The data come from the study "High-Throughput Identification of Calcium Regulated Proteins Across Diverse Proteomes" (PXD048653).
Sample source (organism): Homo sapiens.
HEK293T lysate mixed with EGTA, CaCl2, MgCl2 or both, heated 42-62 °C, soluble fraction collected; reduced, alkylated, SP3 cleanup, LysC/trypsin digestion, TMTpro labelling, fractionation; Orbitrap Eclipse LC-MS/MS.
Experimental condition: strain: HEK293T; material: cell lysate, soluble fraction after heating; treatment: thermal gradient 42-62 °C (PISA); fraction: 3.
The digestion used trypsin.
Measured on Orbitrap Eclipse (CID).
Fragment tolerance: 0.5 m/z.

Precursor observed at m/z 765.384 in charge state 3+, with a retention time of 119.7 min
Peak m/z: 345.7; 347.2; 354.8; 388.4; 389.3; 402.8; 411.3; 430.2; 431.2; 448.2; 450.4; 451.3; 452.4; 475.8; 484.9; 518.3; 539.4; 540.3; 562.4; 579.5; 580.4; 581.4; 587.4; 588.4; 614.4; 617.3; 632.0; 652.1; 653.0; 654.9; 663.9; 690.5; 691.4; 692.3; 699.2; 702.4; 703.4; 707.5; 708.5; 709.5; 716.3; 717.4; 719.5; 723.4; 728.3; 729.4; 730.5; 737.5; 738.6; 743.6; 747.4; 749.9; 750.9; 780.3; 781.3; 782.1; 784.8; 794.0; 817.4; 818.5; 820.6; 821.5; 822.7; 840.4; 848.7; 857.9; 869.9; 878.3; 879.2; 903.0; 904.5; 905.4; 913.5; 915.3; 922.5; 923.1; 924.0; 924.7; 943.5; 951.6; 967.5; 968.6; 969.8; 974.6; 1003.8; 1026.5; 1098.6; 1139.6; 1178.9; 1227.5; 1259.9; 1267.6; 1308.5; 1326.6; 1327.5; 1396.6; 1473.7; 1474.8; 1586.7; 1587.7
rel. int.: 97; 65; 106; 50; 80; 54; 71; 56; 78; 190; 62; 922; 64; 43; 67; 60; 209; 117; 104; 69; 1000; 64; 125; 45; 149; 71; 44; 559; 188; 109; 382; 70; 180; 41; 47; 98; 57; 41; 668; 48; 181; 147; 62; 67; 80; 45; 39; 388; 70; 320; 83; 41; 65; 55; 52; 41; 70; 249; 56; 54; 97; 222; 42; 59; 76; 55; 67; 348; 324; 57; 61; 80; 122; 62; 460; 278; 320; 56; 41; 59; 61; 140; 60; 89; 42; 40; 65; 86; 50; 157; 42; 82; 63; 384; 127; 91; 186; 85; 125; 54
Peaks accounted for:
- y1, 451.3
- y2, 580.4
- y3, 708.5
- y3(2+), 354.8
- y4, 821.5
- y5, 968.6
- y13(2+), 924.0
- y14(2+), 974.6
- b3, 347.2
- b4, 448.2
- b7, 719.5
- b9, 967.5
- b10, 1098.6
- b11, 1227.5
- b12, 1326.6
- b12(2+), 663.9
- b13, 1473.7
- b13(2+), 737.5
- b14, 1586.7
- b14(2+), 794.0
- b15(2+), 857.9
- b16(2+), 922.5
- y2-H2O, 562.4
- y3-H2O, 690.5
- y5-NH3, 951.6
- b4-H2O, 430.2
- b4-NH3, 431.2
- b7-NH3, 702.4
- b12-H2O, 1308.5
- b12-H2O(2+), 654.9
- b13-H2O(2+), 728.3
- b16-H2O(2+), 913.5
- b11(2+) or b6-H2O, 614.4
- y3-NH3 or a7, 691.4
- y1 13C, 452.4
- y2 13C, 581.4
- b7-NH3 13C, 703.4
- y3 13C, 709.5
- y5 13C, 969.8
- b12 13C, 1327.5
- b14 13C, 1587.7
ID: QAFTPSSTM[+15.9949]MEVFLQEK[+304.2071] [0.50]; else QAFTPSSTMM[+15.9949]EVFLQEK[+304.2071] [0.40]; else QAFTP[+15.9949]SSTMMEVFLQEK[+304.2071] [0.05]
Protein match: Ubiquitin-associated protein 2-like (UBAP2L, Q14157); Protein positions: 422-438; Precursor neutral mass: 2293.130 Da